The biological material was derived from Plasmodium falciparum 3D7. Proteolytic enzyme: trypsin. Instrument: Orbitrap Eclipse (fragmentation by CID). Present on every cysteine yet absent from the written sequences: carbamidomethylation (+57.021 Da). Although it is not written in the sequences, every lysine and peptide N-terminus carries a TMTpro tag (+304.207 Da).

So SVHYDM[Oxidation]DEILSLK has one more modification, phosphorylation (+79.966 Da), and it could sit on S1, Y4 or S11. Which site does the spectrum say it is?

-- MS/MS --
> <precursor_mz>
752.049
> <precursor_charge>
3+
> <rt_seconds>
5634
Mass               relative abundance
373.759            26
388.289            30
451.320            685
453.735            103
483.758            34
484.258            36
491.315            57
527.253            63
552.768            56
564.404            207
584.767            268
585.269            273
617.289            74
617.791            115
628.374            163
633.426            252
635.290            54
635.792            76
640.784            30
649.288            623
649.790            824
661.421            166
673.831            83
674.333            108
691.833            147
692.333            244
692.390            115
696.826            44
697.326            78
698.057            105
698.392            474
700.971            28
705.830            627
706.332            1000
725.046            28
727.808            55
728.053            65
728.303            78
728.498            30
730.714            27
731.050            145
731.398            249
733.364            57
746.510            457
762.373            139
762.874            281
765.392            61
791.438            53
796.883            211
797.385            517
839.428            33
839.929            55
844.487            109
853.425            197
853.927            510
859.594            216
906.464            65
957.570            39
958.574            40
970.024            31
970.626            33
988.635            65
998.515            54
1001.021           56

Site assignment: S11 (SVHYDM[Oxidation]DEILS[Phospho]LK). Judged by b7++ at 584.767, b8++ at 649.288 and b9++ at 705.830, the fit is to S11 and not to Y4. The signal assigned to b7++ at 584.767, b8++ at 649.288 and b9++ at 705.830 is compatible with S11 and not with S1.

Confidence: 99%
Fragment matches: {"y1": 451.320, "y2": 564.404, "y3": 731.398, "y4": 844.487, "y5": 957.570, "b2": 491.315, "b3": 628.374, "b4": 791.438, "b5": 906.464, "b5++": 453.735, "b6++": 527.253, "b7++": 584.767, "b8++": 649.288, "b9++": 705.830, "b10++": 762.373, "y3-H3PO4": 633.426, "y4-H3PO4": 746.510, "y4-H3PO4++": 373.759, "y5-H3PO4": 859.594, "y6-H3PO4": 988.635, "b9-H2O++": 696.826, "b11-H3PO4++": 796.883, "b12-H3PO4++": 853.425, "precursor-CH4SO+++": 730.714, "b7++ iso1": 585.269, "b8++ iso1": 649.790, "b9++ iso1": 706.332, "y5 iso1": 958.574}